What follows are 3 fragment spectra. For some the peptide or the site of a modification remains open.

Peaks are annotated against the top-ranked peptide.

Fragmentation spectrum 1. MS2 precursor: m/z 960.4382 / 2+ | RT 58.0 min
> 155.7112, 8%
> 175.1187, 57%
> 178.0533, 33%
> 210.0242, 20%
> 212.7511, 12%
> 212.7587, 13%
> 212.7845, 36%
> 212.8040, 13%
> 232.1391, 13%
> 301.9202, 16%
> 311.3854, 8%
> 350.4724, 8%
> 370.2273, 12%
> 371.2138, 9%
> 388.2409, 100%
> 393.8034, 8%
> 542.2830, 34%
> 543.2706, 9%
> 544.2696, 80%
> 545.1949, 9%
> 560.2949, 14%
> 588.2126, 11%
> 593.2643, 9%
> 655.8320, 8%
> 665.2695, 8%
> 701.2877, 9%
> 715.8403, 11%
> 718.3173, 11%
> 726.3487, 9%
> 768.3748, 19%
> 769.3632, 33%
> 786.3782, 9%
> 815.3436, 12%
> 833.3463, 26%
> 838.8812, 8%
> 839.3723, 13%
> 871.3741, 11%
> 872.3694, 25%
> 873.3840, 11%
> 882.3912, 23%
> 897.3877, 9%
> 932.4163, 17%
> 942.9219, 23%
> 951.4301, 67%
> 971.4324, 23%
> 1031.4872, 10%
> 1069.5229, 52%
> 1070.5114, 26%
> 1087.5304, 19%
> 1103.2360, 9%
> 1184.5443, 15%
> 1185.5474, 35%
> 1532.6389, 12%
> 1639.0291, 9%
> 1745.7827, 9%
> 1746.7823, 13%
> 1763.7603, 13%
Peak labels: 175.12 = y1, 388.24 = y3, 560.29 = y5, 786.38 = y7, 1087.53 = y10, 544.27 = y10++, 838.88 = y16++, 1763.76 = y17, 882.39 = y17++, 718.32 = b8, 833.35 = b9, 932.42 = b10, 1031.49 = b11, 1532.64 = b16, 1745.78 = b18, 873.38 = b18++, 371.21 = y3-NH3, 542.28 = y5-H2O, 543.27 = y5-NH3, 768.37 = y7-H2O, 769.36 = y7-NH3, 871.37 = y8-H2O, 872.37 = y8-NH3, 971.43 = y9-NH3, 1069.52 = y10-H2O, 1070.51 = y10-NH3, 1184.54 = y11-H2O, 1185.55 = y11-NH3, 593.26 = y11-NH3++, 1746.78 = y17-NH3, 588.21 = b7-NH3, 701.29 = b8-NH3, 815.34 = b9-H2O, 951.43 = precursor-H2O++
Leading candidate: GVSGSCNIDVVCPEGDGRR
Est. probability: 90%

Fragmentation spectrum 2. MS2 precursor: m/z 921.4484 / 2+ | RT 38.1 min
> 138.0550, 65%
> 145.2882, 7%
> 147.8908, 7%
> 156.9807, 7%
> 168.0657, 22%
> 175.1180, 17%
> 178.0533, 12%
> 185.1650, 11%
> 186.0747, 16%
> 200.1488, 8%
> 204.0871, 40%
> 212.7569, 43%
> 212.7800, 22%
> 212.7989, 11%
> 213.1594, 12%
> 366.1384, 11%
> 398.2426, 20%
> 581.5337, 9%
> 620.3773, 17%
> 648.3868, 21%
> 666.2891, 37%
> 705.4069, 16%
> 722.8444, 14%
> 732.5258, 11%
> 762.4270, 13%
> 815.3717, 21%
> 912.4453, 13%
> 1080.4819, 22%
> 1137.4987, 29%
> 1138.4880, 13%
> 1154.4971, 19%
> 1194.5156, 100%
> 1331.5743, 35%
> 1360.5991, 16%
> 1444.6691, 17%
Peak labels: 175.12 = y1, 1080.48 = y11, 1137.50 = y12, 1194.52 = y13, 1331.57 = y14, 666.29 = y14++, 1444.67 = y15, 722.84 = y15++, 815.37 = y17++, 213.16 = b2, 398.24 = b4, 648.39 = b6, 705.41 = b7, 762.43 = b8, 185.17 = a2, 912.45 = precursor-H2O++
Leading candidate: VLGQLHGGPSSCSATGTNR
Est. probability: 90%

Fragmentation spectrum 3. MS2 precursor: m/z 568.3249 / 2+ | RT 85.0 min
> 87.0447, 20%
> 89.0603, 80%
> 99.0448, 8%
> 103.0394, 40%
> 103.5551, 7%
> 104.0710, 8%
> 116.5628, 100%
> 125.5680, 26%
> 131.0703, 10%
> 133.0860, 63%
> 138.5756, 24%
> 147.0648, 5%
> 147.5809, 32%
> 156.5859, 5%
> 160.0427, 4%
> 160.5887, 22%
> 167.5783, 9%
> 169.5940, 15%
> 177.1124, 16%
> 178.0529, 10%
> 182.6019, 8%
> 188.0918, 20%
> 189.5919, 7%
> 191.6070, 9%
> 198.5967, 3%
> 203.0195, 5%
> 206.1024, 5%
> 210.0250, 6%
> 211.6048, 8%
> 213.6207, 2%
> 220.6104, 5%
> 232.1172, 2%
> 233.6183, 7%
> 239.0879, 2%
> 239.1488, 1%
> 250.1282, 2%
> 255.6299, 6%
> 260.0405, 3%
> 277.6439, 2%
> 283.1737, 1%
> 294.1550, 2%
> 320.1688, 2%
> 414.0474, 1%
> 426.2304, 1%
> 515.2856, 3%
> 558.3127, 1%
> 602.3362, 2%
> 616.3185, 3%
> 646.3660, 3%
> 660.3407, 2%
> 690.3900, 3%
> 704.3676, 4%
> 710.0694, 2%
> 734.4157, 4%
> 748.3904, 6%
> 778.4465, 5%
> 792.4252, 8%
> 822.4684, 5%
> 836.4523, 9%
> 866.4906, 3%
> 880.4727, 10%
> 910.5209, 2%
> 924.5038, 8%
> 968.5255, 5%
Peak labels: none made
Leading candidate: unknown

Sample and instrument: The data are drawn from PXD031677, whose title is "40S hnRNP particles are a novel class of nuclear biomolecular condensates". The analysed material came from Homo sapiens. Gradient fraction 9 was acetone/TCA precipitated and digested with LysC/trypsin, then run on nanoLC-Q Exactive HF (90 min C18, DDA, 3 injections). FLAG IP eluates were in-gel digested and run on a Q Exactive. Proteins were digested with trypsin.